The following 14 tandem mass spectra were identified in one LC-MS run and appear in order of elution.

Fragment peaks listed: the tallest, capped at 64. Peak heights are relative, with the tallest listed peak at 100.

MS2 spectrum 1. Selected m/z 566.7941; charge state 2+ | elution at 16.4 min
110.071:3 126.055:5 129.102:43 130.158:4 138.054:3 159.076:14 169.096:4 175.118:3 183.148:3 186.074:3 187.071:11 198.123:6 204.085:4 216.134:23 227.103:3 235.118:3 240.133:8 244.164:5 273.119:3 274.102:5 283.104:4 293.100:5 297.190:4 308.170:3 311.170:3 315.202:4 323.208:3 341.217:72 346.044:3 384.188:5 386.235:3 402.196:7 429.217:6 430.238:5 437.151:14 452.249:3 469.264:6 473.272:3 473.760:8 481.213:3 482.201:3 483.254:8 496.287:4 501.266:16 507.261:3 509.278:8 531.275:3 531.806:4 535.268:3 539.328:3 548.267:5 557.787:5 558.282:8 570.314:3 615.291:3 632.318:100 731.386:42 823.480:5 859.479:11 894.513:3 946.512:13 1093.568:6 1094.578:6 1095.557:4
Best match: DASKVPRQMT - 98%
Annotation:
  159.076 a_2
  187.071 b_2
  198.123 SK-H2O internal
  216.134 SK internal
  274.102 b_3
  297.190 SKV-H2O internal
  315.202 SKV internal
  384.188 b_4-H2O
  402.196 b_4
  430.238 y_7++
  473.272 a_5
  473.760 y_8++
  483.254 b_5-H2O
  501.266 b_5
  507.261 b_9++
  509.278 y_9++
  535.268 y_4
  557.787 precursor-H2O++
  558.282 precursor-NH3++
  615.291 y_5-NH3
  632.318 y_5
  731.386 y_6
  859.479 y_7
  946.512 y_8

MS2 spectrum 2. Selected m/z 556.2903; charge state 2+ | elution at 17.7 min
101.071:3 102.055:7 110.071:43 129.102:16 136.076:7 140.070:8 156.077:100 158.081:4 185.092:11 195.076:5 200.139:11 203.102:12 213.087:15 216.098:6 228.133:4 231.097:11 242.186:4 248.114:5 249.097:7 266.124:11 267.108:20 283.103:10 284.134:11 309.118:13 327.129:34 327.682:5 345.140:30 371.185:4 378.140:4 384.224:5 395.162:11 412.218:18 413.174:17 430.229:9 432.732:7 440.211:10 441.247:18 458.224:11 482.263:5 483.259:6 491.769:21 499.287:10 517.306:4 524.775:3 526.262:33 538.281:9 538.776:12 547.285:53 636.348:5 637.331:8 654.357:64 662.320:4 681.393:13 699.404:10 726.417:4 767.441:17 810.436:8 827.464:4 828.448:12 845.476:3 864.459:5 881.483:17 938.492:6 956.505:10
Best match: ETNIKIEQH - 99%
Annotation:
  101.071 immonium Q
  102.055 a_1
  110.071 immonium H
  156.077 y_1
  200.139 NI-CO internal
  203.102 a_2
  213.087 b_2-H2O
  216.098 TN internal
  228.133 NI internal
  231.097 b_2
  242.186 IK internal
  266.124 y_2-H2O
  267.108 y_2-NH3
  284.134 y_2
  327.129 b_3-H2O
  327.682 y_5++
  345.140 b_3
  384.224 y_6++
  395.162 y_3-H2O
  413.174 y_3
  430.229 a_4
  432.732 y_7-NH3++
  440.211 b_4-H2O
  441.247 y_7++
  458.224 b_4
  483.259 y_8-NH3++
  491.769 y_8++
  499.287 KIEQ internal
  526.262 y_4
  547.285 precursor-H2O++
  636.348 y_5-H2O
  637.331 y_5-NH3
  654.357 y_5
  681.393 b_6-H2O
  699.404 b_6
  767.441 y_6
  810.436 b_7-H2O
  828.448 b_7
  864.459 y_7-NH3
  881.483 y_7
  938.492 b_8-H2O
  956.505 b_8

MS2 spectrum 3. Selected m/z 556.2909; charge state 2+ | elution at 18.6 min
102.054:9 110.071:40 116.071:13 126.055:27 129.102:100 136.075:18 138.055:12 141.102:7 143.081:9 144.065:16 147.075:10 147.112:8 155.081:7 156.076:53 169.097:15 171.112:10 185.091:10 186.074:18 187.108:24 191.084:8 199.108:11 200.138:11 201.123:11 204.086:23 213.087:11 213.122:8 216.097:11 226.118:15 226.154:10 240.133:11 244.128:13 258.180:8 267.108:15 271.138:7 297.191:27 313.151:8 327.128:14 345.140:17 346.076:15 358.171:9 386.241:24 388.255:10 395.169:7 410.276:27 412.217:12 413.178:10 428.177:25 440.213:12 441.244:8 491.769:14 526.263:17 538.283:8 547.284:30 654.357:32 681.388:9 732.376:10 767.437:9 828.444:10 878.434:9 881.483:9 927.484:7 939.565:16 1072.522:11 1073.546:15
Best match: ETNIKIEQH - 99%
Annotation:
  102.054 a_1
  110.071 immonium H
  156.076 y_1
  213.087 b_2-H2O
  267.108 y_2-NH3
  327.128 b_3-H2O
  345.140 b_3
  395.169 y_3-H2O
  413.178 y_3
  440.213 b_4-H2O
  441.244 y_7++
  491.769 y_8++
  526.263 y_4
  547.284 precursor-H2O++
  654.357 y_5
  681.388 b_6-H2O
  767.437 y_6
  828.444 b_7
  881.483 y_7

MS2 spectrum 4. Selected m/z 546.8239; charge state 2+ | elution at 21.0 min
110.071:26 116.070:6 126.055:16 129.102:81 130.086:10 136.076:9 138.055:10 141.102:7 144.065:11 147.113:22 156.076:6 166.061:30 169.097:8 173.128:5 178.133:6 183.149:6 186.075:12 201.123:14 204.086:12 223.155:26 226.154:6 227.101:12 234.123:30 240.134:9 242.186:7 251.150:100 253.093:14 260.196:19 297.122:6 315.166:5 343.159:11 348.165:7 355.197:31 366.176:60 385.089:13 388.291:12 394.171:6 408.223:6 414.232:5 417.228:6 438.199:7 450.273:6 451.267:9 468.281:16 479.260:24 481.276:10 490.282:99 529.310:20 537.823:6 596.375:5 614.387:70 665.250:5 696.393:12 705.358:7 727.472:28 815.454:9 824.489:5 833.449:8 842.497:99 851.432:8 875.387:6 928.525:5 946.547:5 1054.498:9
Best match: LHDIPEKLK - 98%
Annotation:
  110.071 immonium H
  129.102 y_1-H2O
  130.086 y_1-NH3
  147.113 y_1
  223.155 a_2
  227.101 PE internal
  240.134 b_4++
  242.186 y_2-H2O
  251.150 b_2
  253.093 HD internal
  260.196 y_2
  348.165 b_3-H2O
  355.197 PEK internal
  366.176 b_3
  388.291 y_3
  408.223 b_7-H2O++
  417.228 b_7++
  451.267 a_4
  468.281 IPEK internal
  479.260 b_4
  481.276 y_8-H2O++
  490.282 y_8++
  537.823 precursor-H2O++
  596.375 y_5-H2O
  614.387 y_5
  705.358 b_6
  727.472 y_6
  824.489 y_7-H2O
  833.449 b_7
  842.497 y_7
  928.525 b_8-H2O

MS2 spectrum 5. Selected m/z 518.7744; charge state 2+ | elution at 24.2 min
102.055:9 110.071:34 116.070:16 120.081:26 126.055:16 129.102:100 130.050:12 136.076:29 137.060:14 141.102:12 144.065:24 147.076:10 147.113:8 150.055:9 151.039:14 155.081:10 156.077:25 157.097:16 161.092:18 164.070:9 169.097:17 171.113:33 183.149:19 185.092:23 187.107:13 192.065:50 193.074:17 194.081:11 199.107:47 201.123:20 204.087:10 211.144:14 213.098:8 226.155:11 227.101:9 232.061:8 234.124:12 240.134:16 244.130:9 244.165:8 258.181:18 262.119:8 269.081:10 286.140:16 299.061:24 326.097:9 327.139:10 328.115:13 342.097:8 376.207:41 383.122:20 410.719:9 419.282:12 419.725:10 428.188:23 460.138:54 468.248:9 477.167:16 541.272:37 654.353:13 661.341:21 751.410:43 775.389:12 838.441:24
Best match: TPSPILTNGH - 99%
Annotation:
  110.071 immonium H
  156.077 y_1
  171.113 a_2
  199.107 b_2
  213.098 y_2
  286.140 b_3
  327.139 y_3
  376.207 y_7++
  410.719 y_8-H2O++
  419.725 y_8++
  428.188 y_4
  468.248 y_9++
  541.272 y_5
  654.353 y_6
  751.410 y_7
  838.441 y_8

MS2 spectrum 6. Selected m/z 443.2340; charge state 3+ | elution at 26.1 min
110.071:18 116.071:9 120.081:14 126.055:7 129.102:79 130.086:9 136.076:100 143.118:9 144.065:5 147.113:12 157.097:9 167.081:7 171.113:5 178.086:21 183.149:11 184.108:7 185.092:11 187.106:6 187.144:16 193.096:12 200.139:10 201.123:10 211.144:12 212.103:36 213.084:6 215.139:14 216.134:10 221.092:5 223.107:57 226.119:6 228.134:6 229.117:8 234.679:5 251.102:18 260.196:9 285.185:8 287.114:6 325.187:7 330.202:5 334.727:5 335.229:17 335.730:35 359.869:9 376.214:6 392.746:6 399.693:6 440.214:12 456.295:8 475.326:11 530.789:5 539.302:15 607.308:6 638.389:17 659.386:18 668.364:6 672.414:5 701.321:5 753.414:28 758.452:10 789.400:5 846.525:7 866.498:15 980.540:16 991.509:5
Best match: YSPNIDYSKIK - 99%
Annotation:
  129.102 y_1-H2O
  130.086 y_1-NH3
  136.076 immonium Y
  147.113 y_1
  223.107 a_2
  251.102 b_2
  260.196 y_2
  325.187 PNI internal
  359.869 y_9+++
  440.214 PNID internal
  475.326 y_4
  530.789 y_9-NH3++
  539.302 y_9++
  638.389 y_5
  753.414 y_6
  866.498 y_7
  980.540 y_8

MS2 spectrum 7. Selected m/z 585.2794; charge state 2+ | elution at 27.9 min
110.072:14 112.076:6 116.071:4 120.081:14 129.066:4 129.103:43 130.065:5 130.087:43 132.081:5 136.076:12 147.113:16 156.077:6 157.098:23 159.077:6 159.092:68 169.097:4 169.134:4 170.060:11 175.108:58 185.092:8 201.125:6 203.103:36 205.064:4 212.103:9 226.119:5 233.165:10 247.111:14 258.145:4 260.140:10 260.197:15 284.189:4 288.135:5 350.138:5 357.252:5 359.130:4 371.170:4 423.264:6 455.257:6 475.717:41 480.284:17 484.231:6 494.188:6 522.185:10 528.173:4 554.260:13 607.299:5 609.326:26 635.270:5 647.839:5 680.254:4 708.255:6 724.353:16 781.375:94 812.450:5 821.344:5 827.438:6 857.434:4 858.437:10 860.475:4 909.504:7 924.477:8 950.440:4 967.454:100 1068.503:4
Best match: TTWGDEGYIK - 99%
Annotation:
  129.103 y_1-H2O
  130.087 y_1-NH3
  136.076 immonium Y
  147.113 y_1
  159.092 immonium W
  175.108 a_2
  185.092 b_2-H2O
  203.103 b_2
  260.140 TW-CO internal
  260.197 y_2
  288.135 TW internal
  350.138 EGY internal
  371.170 b_3-H2O
  423.264 y_3
  475.717 y_8-NH3++
  480.284 y_4
  484.231 y_8++
  609.326 y_5
  724.353 y_6
  781.375 y_7
  967.454 y_8
  1068.503 y_9

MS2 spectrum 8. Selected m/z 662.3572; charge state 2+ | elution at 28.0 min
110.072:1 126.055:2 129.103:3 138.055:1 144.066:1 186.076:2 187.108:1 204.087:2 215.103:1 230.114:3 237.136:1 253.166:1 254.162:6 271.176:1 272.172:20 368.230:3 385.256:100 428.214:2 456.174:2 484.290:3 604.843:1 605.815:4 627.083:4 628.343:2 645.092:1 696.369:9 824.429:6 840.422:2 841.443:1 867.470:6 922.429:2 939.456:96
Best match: DVLRPDQDPRI - 95%
Annotation:
  187.108 a_2
  215.103 b_2
  254.162 RP internal
  271.176 y_2-NH3
  368.230 y_3-NH3
  385.256 y_3
  456.174 PDQD internal
  484.290 b_4
  604.843 y_10++
  628.343 y_5
  696.369 b_6
  824.429 b_7
  840.422 y_7
  922.429 b_8-NH3
  939.456 b_8

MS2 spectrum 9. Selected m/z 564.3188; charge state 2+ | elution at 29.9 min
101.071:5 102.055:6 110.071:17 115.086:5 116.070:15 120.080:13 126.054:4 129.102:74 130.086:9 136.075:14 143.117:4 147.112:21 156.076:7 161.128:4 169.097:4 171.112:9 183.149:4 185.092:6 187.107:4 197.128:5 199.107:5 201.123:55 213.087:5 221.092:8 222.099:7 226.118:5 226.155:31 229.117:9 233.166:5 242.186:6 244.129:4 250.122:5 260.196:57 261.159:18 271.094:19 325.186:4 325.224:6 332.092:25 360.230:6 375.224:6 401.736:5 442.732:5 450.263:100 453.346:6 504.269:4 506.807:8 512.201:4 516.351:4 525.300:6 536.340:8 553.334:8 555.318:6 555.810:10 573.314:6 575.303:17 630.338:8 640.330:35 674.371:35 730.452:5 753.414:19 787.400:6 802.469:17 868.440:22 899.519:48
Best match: DLPKVAEDLK - 99%
Annotation:
  102.055 immonium E
  129.102 y_1-H2O
  130.086 y_1-NH3
  143.117 VA-CO internal
  147.112 y_1
  171.112 VA internal
  201.123 a_2
  226.155 PK internal
  229.117 b_2
  242.186 y_2-H2O
  260.196 y_2
  325.224 PKV internal
  375.224 y_3
  401.736 y_7++
  450.263 y_8++
  504.269 y_4
  506.807 y_9++
  525.300 PKVAE internal
  553.334 b_5
  555.318 precursor-H2O++
  555.810 precursor-NH3++
  575.303 y_5
  640.330 PKVAED internal
  674.371 y_6
  753.414 b_7
  802.469 y_7
  868.440 b_8
  899.519 y_8

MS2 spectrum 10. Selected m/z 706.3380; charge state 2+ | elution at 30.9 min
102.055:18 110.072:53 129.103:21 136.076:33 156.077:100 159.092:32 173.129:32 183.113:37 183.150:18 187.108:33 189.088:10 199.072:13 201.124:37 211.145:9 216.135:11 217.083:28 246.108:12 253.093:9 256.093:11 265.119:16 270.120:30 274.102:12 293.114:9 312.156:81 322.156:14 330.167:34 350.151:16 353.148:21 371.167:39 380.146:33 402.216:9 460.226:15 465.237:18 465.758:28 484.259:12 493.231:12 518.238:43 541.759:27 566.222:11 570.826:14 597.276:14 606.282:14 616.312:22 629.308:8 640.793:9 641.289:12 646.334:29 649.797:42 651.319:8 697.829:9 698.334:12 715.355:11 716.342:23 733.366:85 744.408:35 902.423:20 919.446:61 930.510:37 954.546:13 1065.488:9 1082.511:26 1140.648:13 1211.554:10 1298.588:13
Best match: ISEYWSKFTNH - 99%
Annotation:
  102.055 immonium E
  110.072 immonium H
  136.076 immonium Y
  156.077 y_1
  159.092 immonium W
  173.129 a_2
  183.113 b_2-H2O
  189.088 SE-CO internal
  199.072 SE-H2O internal
  201.124 b_2
  216.135 SK internal
  217.083 SE internal
  253.093 y_2-NH3
  265.119 EY-CO internal
  270.120 y_2
  293.114 EY internal
  312.156 b_3-H2O
  322.156 YW-CO internal
  330.167 b_3
  350.151 YW internal
  371.167 y_3
  380.146 SEY internal
  402.216 WSK internal
  460.226 y_7++
  465.237 a_4
  493.231 b_4
  518.238 y_4
  541.759 y_8++
  597.276 y_9-H2O++
  606.282 y_9++
  629.308 y_5-NH3
  640.793 y_10-H2O++
  641.289 y_10-NH3++
  646.334 y_5
  649.797 y_10++
  697.829 precursor-NH3++
  698.334 precursor-NH3++ 13C
  715.355 y_6-H2O
  716.342 y_6-NH3
  733.366 y_6
  902.423 y_7-NH3
  919.446 y_7
  1065.488 y_8-NH3
  1082.511 y_8
  1211.554 y_9
  1298.588 y_10

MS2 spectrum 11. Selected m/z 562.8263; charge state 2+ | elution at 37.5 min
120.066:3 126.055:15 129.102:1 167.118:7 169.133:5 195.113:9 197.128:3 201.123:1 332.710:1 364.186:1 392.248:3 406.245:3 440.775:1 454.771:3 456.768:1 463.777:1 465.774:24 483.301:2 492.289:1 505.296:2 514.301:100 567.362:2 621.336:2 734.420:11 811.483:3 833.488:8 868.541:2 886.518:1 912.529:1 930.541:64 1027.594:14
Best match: PPPVIRTPFT - 99%
Annotation:
  120.066 y_1
  167.118 a_2
  169.133 PV-CO internal
  195.113 b_2
  197.128 PV internal
  364.186 y_3
  456.768 y_8-H2O++
  465.774 y_8++
  505.296 y_9-H2O++
  514.301 y_9++
  567.362 PVIRT internal
  621.336 y_5
  734.420 y_6
  833.488 y_7
  912.529 y_8-H2O
  930.541 y_8
  1027.594 y_9

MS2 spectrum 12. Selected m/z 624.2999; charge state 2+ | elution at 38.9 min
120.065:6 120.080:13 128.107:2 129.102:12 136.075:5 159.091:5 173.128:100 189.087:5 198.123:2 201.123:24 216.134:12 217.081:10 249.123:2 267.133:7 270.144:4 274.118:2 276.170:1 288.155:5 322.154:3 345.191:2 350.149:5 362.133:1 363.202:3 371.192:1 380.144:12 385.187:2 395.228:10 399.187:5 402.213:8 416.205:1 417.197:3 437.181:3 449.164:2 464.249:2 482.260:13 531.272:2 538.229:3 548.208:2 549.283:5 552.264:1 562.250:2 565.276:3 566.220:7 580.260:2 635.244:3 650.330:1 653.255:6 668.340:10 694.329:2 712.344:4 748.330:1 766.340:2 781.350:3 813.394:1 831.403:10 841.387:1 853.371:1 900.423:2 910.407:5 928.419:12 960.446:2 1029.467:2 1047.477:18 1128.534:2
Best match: SISEYWSKFT - 99%
Annotation:
  120.065 y_1
  120.080 immonium F
  136.075 immonium Y
  159.091 immonium W
  173.128 a_2
  189.087 SE-CO internal
  198.123 SK-H2O internal
  201.123 b_2
  216.134 SK internal
  217.081 SE internal
  249.123 y_2-H2O
  267.133 y_2
  270.144 b_3-H2O
  274.118 WS internal
  276.170 KF internal
  288.155 b_3
  322.154 YW-CO internal
  345.191 SKF-H2O internal
  350.149 YW internal
  362.133 SEY-H2O internal
  363.202 SKF internal
  380.144 SEY internal
  395.228 y_3
  399.187 b_4-H2O
  402.213 WSK internal
  416.205 y_6++
  417.197 b_4
  437.181 YWS internal
  464.249 y_4-H2O
  482.260 y_4
  549.283 WSKF internal
  552.264 a_5
  562.250 b_5-H2O
  565.276 YWSK internal
  566.220 SEYW internal
  580.260 b_5
  650.330 y_5-H2O
  668.340 y_5
  748.330 b_6-H2O
  766.340 b_6
  813.394 y_6-H2O
  831.403 y_6
  853.371 b_7
  960.446 y_7
  1029.467 y_8-H2O
  1047.477 y_8
  1128.534 b_9

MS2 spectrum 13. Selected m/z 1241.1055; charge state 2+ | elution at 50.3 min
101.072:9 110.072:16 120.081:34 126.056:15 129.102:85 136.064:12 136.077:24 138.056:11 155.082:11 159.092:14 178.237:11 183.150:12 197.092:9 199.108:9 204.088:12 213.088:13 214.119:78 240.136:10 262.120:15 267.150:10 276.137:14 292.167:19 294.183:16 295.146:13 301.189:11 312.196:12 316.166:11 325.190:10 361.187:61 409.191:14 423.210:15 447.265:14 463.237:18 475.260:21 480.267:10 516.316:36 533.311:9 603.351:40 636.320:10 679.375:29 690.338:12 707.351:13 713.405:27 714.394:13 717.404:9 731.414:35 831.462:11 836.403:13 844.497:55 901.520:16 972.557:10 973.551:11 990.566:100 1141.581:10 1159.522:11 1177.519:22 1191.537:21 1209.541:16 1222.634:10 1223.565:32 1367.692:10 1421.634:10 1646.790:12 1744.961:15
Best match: VNFFQAEYDDYVPTLYKQLGA - 90%
Annotation:
  101.072 immonium Q
  120.081 immonium F
  136.077 immonium Y
  197.092 b_2-NH3
  214.119 b_2
  361.187 b_3
  409.191 NFF internal
  475.260 PTLY internal
  516.316 y_5
  533.311 LYKQ internal
  603.351 PTLYK internal
  636.320 b_5
  679.375 y_6
  690.338 b_6-NH3
  707.351 b_6
  731.414 PTLYKQ internal
  836.403 b_7
  972.557 y_9-H2O
  973.551 y_9-NH3
  990.566 y_9

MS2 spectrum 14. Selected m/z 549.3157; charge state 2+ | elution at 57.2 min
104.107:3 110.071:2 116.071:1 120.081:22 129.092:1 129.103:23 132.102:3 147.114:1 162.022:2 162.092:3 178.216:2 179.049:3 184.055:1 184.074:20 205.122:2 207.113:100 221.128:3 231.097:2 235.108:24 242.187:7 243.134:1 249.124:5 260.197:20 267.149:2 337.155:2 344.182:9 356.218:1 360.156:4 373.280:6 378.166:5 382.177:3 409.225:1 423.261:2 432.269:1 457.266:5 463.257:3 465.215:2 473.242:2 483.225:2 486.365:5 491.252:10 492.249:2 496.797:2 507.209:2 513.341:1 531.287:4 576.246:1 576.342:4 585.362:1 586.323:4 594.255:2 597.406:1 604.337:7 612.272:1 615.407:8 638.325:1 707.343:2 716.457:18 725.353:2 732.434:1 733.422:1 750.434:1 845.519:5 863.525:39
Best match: SFFTELLKL - 99%
Annotation:
  120.081 immonium F
  132.102 y_1
  207.113 a_2
  221.128 FT-CO internal
  231.097 TE internal
  235.108 b_2
  242.187 y_2-H2O
  243.134 EL internal
  249.124 FT internal
  260.197 y_2
  344.182 TEL internal
  356.218 ELL internal
  360.156 FTE-H2O internal
  373.280 y_3
  378.166 FTE internal
  382.177 b_3
  423.261 y_7-H2O++
  432.269 y_7++
  457.266 TELL internal
  465.215 b_4-H2O
  483.225 b_4
  486.365 y_4
  491.252 FTEL internal
  496.797 y_8-H2O++
  594.255 b_5-H2O
  612.272 b_5
  615.407 y_5
  707.343 b_6-H2O
  716.457 y_6
  725.353 b_6
  845.519 y_7-H2O
  863.525 y_7

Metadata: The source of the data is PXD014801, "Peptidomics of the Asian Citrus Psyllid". The analysed material came from Diaphorina citri. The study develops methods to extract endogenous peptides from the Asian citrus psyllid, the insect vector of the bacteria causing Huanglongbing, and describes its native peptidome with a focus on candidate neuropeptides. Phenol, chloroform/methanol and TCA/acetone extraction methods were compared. Measurement was carried out with no protease digestion. Instrument | Orbitrap Fusion Lumos.